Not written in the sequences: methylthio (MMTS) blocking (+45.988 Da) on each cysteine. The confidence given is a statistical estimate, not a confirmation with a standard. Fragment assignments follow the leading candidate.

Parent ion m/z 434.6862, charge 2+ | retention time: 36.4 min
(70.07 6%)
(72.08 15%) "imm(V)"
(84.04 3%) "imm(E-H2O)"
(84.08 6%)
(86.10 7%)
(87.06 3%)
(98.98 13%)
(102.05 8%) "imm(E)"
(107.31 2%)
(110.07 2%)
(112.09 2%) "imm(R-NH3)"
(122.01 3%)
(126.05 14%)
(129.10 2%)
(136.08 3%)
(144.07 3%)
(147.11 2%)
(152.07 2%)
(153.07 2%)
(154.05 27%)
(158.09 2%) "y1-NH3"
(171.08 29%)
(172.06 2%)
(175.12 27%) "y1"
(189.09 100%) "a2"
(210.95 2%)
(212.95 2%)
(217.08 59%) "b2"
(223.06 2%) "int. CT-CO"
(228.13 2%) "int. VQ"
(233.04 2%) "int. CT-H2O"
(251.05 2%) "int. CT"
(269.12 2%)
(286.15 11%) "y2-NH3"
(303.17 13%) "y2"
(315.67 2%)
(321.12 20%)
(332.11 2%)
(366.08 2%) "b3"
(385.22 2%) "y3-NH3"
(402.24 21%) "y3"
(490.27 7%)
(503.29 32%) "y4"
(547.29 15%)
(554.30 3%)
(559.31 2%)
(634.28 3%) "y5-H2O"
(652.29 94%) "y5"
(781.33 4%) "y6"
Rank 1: SECTVQR (confidence 0.99)
Formula: C32H57N11O13S2
Bonds covered: 6 of 6

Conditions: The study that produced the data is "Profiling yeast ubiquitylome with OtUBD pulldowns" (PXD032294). Sampled organism(s): Saccharomyces cerevisiae. Protease used: trypsin. Acquired on Q Exactive.